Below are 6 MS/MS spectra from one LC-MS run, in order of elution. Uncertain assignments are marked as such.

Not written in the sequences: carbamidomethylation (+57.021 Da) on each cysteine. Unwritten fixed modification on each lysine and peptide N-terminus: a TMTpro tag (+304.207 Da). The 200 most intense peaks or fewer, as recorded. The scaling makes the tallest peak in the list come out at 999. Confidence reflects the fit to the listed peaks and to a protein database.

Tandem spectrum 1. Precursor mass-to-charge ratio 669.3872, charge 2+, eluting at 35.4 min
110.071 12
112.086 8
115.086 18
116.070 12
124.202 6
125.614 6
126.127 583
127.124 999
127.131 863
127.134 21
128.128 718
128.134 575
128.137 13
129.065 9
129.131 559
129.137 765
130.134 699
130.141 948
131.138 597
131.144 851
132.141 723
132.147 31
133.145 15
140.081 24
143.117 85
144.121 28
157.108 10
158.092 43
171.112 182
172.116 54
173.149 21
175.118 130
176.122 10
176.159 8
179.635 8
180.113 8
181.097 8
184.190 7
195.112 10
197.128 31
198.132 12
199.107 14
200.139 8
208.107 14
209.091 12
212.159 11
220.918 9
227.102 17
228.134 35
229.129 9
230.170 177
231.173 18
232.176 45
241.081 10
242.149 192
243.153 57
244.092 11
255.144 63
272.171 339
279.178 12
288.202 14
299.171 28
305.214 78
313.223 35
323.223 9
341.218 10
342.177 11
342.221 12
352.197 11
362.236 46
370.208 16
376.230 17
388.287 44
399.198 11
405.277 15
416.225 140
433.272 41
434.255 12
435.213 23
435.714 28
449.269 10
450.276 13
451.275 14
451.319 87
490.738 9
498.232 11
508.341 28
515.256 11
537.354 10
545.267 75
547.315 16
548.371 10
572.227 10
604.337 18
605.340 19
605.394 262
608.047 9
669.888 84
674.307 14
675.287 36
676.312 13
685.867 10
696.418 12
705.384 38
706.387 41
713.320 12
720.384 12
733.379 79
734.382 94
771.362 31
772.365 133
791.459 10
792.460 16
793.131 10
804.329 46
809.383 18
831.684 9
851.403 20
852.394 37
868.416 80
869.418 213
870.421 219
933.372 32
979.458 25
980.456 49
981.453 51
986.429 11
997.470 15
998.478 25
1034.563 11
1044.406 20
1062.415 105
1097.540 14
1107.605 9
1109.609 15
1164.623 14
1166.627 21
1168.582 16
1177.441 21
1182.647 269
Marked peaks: 126.127 reporter, 127.124 reporter, 127.131 reporter, 127.134 reporter, 128.128 reporter, 128.134 reporter, 128.137 reporter, 129.131 reporter, 129.137 reporter, 130.134 reporter, 130.141 reporter, 131.138 reporter, 131.144 reporter, 132.141 reporter, 132.147 reporter, 133.145 reporter, 305.214 tag ion, 362.236 b1, 405.277 a2, 433.272 b2, 451.319 y1, 508.341 y2, 547.315 b3, 604.337 b4, 605.394 y3, 705.384 a5, 733.379 b5, 791.459 y5, 870.421 b7-NH3
Putative peptide: GANGEPGK
Confidence: 99%
Modified residues: only the fixed ones
Elemental formula: C45[13C]14H98N12[15N]4O18
Monoisotopic mass: 1336.7596 Da
Precursor error: +0.2 ppm
Intensity explained: 71%
Neutral mass: 1336.760 Da

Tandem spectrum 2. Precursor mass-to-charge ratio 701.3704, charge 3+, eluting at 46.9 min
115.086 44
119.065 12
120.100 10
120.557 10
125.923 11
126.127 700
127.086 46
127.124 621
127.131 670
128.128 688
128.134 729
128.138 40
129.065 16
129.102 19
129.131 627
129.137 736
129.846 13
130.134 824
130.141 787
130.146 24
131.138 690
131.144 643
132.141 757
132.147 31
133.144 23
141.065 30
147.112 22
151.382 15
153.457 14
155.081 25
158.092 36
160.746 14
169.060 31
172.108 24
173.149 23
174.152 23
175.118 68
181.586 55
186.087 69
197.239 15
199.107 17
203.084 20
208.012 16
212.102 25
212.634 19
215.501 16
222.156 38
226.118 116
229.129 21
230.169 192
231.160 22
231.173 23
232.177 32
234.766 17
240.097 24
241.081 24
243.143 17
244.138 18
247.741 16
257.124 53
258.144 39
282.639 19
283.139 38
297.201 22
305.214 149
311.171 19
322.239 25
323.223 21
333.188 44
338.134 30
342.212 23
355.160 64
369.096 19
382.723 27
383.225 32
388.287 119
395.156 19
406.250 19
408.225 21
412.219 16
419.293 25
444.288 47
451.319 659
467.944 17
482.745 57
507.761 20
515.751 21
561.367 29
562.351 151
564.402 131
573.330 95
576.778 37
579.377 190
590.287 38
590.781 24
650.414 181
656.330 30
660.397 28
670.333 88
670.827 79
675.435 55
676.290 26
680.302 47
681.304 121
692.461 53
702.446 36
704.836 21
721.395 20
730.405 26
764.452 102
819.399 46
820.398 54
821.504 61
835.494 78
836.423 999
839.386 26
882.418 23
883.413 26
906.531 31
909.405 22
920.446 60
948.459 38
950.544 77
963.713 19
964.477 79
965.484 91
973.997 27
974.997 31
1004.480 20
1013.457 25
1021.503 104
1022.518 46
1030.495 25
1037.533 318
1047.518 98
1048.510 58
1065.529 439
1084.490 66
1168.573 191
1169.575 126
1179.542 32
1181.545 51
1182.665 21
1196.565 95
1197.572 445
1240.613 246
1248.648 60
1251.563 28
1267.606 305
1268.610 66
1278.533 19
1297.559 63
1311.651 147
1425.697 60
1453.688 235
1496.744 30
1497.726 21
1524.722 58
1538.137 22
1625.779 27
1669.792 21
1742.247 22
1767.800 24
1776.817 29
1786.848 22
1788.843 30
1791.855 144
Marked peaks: 126.127 reporter, 127.124 reporter, 127.131 reporter, 128.128 reporter, 128.134 reporter, 128.138 reporter, 129.131 reporter, 129.137 reporter, 130.134 reporter, 130.141 reporter, 130.146 reporter, 131.138 reporter, 131.144 reporter, 132.141 reporter, 132.147 reporter, 133.144 reporter, 158.092 AN-CO internal, 186.087 AN internal, 203.084 MA internal, 231.160 b1 2+, 257.124 AAN internal, 305.214 tag ion, 451.319 y1, 482.745 b5 2+, 561.367 y2-H2O, 562.351 y2-NH3, 573.330 b2-NH3, 579.377 y2, 650.414 y3, 721.395 b3, 764.452 y4, 819.399 b4-NH3, 835.494 y5, 836.423 b4, 906.531 y6, 964.477 b5, 965.484 b5 iso1, 1037.533 a6, 1047.518 b6-H2O, 1065.529 b6, 1168.573 a7, 1169.575 a7 iso1, 1179.542 b7-NH3, 1196.565 b7, 1267.606 b8, 1268.610 b8 iso1
Putative peptide: REMDQTMAANAQK
Confidence: 99%
Modified residues: only the fixed ones
Elemental formula: C74[13C]14H150N22[15N]4O28S2
Monoisotopic mass: 2101.0905 Da
Precursor error: -0.6 ppm
Intensity explained: 71%
Neutral mass: 2101.089 Da

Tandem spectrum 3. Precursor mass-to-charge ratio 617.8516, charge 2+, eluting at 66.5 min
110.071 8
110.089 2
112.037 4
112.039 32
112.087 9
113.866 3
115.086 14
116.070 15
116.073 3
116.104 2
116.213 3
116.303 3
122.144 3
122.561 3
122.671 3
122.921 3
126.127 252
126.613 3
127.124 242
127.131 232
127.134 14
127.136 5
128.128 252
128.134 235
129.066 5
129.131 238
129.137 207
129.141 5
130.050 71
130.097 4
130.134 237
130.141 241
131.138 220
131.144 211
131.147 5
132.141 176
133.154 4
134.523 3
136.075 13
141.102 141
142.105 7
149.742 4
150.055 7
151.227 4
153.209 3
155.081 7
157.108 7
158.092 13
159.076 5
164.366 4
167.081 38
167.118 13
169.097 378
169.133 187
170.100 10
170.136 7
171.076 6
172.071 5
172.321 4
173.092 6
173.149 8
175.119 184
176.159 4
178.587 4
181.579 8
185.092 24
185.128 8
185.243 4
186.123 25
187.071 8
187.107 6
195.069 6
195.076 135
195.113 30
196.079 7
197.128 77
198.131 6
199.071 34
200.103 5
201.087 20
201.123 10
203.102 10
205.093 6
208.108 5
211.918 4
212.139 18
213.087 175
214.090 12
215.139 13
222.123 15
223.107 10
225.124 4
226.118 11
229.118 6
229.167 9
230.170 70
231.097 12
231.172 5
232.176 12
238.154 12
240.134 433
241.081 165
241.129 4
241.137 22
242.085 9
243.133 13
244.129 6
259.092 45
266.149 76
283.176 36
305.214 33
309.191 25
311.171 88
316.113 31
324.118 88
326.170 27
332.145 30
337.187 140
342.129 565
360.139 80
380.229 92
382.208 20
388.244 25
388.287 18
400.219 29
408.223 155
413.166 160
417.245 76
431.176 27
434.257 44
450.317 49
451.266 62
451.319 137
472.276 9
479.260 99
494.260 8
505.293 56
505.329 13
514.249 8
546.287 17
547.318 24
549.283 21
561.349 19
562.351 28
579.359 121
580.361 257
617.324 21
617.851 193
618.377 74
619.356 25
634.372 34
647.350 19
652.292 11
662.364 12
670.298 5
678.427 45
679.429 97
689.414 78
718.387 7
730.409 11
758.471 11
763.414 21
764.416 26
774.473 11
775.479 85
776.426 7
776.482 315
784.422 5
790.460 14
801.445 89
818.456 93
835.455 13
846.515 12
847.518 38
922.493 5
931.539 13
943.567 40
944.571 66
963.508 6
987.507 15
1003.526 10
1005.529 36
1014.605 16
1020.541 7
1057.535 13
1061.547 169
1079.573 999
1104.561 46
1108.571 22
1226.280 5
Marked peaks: 112.087 imm(R-NH3), 126.127 reporter, 127.124 reporter, 127.131 reporter, 127.134 reporter, 127.136 reporter, 128.128 reporter, 128.134 reporter, 129.131 reporter, 129.137 reporter, 129.141 reporter, 130.134 reporter, 130.141 reporter, 131.138 reporter, 131.144 reporter, 131.147 reporter, 132.141 reporter, 133.154 reporter, 157.108 y1-H2O, 158.092 y1-NH3, 175.119 y1, 305.214 tag ion, 400.219 y3-NH3, 417.245 y3, 434.257 b1, 505.293 b2, 546.287 y4, 617.851 prec 2+, 689.414 b4, 730.409 y6, 784.422 y7-NH3, 790.460 a5, 801.445 y7, 818.456 b5, 931.539 b6
Putative peptide: EAIAELER
Confidence: 60%
Other possibilities: none of these, 40%
Neutral mass: 1233.689 Da

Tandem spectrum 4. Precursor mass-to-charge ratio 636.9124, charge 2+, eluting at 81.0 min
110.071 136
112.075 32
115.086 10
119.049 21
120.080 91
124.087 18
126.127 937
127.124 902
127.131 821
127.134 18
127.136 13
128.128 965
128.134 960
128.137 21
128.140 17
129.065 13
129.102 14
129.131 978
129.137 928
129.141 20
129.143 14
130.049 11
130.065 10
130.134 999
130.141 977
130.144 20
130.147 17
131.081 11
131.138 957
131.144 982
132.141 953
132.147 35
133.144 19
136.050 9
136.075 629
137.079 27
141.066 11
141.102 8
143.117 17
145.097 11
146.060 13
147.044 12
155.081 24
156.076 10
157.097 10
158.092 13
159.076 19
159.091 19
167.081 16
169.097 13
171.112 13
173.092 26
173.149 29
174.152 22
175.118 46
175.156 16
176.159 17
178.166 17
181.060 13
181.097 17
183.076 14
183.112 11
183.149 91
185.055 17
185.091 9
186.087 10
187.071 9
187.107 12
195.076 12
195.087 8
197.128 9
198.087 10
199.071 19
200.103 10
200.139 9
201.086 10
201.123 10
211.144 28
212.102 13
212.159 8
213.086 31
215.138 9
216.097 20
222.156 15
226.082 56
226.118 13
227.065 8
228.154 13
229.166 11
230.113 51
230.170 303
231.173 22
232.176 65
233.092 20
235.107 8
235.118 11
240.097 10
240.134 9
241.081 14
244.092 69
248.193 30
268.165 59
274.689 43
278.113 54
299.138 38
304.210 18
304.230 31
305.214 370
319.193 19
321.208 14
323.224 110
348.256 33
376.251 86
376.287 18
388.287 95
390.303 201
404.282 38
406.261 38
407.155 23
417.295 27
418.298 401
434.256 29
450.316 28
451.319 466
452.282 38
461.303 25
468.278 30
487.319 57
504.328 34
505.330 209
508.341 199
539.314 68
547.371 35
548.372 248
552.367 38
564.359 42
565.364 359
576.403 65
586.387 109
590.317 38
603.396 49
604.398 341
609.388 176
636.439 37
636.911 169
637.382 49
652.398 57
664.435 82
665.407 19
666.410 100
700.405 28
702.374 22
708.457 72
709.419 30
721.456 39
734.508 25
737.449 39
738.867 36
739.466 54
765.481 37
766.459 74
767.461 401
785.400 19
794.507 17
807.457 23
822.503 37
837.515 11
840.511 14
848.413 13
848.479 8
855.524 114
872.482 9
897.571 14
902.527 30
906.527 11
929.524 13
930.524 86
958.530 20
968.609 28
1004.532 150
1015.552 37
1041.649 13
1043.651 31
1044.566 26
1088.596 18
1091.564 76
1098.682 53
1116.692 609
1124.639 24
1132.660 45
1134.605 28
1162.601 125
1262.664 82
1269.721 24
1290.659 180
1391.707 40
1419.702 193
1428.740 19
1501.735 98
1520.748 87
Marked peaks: none
Putative peptide: no peptide assigned
Neutral mass: 1271.810 Da
Part of the spectrum fits: ISVYYNEATGGK/3 at m/z 637.36, with 451.319 y1, 505.330 b2, 508.341 y2, 565.364 y3, 604.398 b3, 666.410 y4, 737.449 y5, 767.461 b4, 930.524 b5, 1044.566 b6

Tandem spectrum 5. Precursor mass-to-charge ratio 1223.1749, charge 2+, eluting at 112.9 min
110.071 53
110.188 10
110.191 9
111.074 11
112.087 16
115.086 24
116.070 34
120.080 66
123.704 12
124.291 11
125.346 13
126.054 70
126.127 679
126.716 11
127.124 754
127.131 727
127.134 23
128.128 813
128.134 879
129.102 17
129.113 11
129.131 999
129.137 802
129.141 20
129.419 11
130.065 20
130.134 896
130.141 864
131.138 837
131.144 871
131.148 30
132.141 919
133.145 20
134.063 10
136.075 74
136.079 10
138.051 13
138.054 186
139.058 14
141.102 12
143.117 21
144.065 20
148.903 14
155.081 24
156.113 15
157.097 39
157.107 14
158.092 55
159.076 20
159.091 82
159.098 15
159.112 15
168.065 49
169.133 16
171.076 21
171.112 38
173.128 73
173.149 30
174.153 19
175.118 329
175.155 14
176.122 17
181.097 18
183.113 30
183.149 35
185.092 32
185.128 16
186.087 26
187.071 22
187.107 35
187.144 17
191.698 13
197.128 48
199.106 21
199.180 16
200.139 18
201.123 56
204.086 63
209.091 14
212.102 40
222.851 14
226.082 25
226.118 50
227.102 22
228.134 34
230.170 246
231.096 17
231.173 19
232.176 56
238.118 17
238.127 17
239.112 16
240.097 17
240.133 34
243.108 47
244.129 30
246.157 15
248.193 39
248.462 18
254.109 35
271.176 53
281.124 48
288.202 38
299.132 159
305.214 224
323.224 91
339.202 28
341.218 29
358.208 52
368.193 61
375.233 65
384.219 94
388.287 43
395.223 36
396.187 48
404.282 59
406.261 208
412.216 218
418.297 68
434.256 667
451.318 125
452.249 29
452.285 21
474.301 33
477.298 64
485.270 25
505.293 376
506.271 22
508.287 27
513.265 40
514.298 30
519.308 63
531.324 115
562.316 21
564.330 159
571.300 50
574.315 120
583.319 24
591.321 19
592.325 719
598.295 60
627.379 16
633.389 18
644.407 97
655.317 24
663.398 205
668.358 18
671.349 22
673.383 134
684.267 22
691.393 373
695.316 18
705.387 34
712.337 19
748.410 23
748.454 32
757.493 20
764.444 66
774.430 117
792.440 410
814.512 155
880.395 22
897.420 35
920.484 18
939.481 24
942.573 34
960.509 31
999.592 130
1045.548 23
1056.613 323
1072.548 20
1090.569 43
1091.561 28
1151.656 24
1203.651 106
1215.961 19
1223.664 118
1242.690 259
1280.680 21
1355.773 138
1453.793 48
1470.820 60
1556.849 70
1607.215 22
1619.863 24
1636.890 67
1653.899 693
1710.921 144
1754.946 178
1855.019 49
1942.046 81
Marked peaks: 112.087 imm(R-NH3), 126.127 reporter, 127.124 reporter, 127.131 reporter, 127.134 reporter, 128.128 reporter, 128.134 reporter, 129.102 GV-CO internal, 129.113 imm(R), 129.131 reporter, 129.137 reporter, 129.141 reporter, 130.134 reporter, 130.141 reporter, 131.138 reporter, 131.144 reporter, 131.148 reporter, 132.141 reporter, 133.145 reporter, 143.117 GL-CO internal, 157.097 GV internal, 157.107 y1-H2O, 158.092 y1-NH3, 159.076 AS internal, 159.091 imm(W), 159.112 SV-CO internal, 171.112 GL internal, 173.128 VT-CO internal, 175.118 y1, 176.122 y1 iso1, 181.097 TP-H2O internal, 183.113 VT-H2O internal, 185.092 PS internal, 186.087 GQ internal, 187.107 SV internal, 199.106 TP internal, 200.139 NL-CO internal, 201.123 VT internal, 226.118 GVS-H2O internal, 228.134 NL internal, 243.108 GGQ internal, 244.129 GVS internal, 271.176 y2-NH3, 281.124 PSN-H2O internal, 288.202 y2, 299.132 PSN internal, 305.214 tag ion, 341.218 GLLG internal, 358.208 y3-NH3, 375.233 y3, 406.261 a1, 412.216 PSNL internal, 434.256 b1, 474.301 y4, 477.298 a2, 505.293 b2, 514.298 y5-NH3, 531.324 y5, 564.330 a3, 574.315 b3-H2O, 592.325 b3, 598.295 PSNLW internal, 627.379 y6-NH3, 644.407 y6, 655.317 PSNLWG internal, 663.398 a4, 673.383 b4-H2O, 691.393 b4, 757.493 y7, 764.444 a5, 774.430 b5-H2O, 792.440 b5, 814.512 y8, 942.573 y9, 999.592 y10, 1056.613 y11, 1072.548 b8-H2O, 1090.569 b8, 1203.651 b9, 1242.690 y12, 1355.773 y13, 1556.849 y15, 1636.890 y16-NH3, 1653.899 y16, 1754.946 y17
Putative peptide: EASVTPSNLWGGQGLLGVSIR
Confidence: 99%
Modified residues: only the fixed ones
Elemental formula: C102[13C]7H178N28[15N]2O33
Monoisotopic mass: 2444.3348 Da
Precursor error: +0.2 ppm
Intensity explained: 83%
Neutral mass: 2444.335 Da

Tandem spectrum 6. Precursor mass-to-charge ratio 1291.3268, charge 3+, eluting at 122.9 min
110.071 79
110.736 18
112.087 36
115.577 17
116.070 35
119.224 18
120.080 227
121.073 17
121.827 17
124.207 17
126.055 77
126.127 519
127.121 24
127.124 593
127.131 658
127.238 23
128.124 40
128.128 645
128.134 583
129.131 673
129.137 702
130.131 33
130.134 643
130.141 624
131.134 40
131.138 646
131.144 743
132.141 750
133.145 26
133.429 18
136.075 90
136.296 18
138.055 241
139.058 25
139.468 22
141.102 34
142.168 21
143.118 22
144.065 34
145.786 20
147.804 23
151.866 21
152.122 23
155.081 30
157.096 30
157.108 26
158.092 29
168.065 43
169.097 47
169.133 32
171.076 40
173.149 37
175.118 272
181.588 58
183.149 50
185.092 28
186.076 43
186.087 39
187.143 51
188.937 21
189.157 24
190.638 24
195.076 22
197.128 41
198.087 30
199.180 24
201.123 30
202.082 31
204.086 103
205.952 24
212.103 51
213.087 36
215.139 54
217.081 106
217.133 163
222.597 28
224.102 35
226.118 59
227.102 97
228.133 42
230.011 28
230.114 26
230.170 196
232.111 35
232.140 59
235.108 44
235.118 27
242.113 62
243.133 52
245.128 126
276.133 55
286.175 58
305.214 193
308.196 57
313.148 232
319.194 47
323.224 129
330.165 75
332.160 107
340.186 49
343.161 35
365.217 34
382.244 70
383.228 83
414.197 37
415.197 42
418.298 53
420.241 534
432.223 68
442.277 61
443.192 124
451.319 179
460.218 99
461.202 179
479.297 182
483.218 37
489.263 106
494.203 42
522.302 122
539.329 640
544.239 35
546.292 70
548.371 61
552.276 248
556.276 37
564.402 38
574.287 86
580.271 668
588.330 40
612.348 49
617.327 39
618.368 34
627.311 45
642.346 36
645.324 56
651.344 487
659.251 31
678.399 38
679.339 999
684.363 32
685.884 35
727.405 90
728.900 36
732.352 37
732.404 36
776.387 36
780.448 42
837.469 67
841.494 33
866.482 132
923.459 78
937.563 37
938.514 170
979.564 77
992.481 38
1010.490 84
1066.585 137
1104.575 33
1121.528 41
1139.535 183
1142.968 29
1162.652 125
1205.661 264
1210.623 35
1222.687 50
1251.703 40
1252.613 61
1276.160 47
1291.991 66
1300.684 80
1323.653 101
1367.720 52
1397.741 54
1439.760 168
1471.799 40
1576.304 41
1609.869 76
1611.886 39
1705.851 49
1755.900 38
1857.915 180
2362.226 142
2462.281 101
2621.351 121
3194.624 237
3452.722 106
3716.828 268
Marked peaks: 112.087 imm(R-NH3), 120.080 imm(F), 126.127 reporter, 127.121 reporter, 127.124 reporter, 127.131 reporter, 128.124 reporter, 128.128 reporter, 128.134 reporter, 129.131 reporter, 129.137 reporter, 130.131 reporter, 130.134 reporter, 130.141 reporter, 131.134 reporter, 131.138 reporter, 131.144 reporter, 132.141 reporter, 133.145 reporter, 157.096 PS-CO internal, 157.108 y1-H2O, 158.092 y1-NH3, 169.133 VP-CO internal, 175.118 y1, 185.092 PS internal, 186.087 QG internal, 197.128 VP internal, 201.123 IS internal, 215.139 EL-CO internal, 217.081 SE internal, 217.133 PF-CO internal, 224.102 PSG-H2O internal, 227.102 PE internal, 232.140 y2, 235.108 FS internal, 242.113 PSG internal, 243.133 EL internal, 245.128 PF internal, 276.133 FQ internal, 305.214 tag ion, 308.196 PPL internal, 313.148 PSGA internal, 330.165 SEL internal, 332.160 PFS internal, 340.186 PEI internal, 343.161 TPSG internal, 365.217 PPLG internal, 420.241 b1, 442.277 y4, 460.218 PSGAF internal, 461.202 PFSE internal, 522.302 y5-NH3, 539.329 y5, 552.276 a2, 574.287 PFSEL internal, 580.271 b2, 645.324 PFSELA internal, 651.344 a3, 678.399 y6-NH3, 679.339 b3, 684.363 PEISTR internal, 728.900 y13 2+, 776.387 b4, 866.482 y8-NH3, 923.459 b5, 979.564 y9-NH3, 992.481 b6-H2O, 1010.490 b6, 1121.528 b7-H2O, 1139.535 b7, 1205.661 y11-NH3, 1222.687 y11, 1252.613 b8, 1323.653 b9, 1439.760 y13-NH3, 1609.869 y15-NH3, 2462.281 y23, 3452.722 y32
Putative peptide: DCVPFSELASTPSGAFFQGISFPEISTRPPLGR
Confidence: 90%
Modified residues: only the fixed ones
Elemental formula: C169[13C]7H268N42[15N]2O52S
Monoisotopic mass: 3870.9576 Da
Precursor error: +0.3 ppm
Intensity explained: 72%
Neutral mass: 3870.959 Da

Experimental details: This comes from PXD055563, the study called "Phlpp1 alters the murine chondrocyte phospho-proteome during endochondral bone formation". The sample was prepared from Mus musculus. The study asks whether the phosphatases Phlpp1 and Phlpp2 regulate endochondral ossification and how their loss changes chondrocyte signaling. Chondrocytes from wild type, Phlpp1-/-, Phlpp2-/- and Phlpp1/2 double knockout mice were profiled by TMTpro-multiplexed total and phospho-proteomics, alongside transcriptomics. Recorded for this sample: material: chondrocytes; extract: total protein (unenriched); fraction: 12. Proteins were digested with trypsin. Mass spectrometer: Orbitrap Fusion Lumos.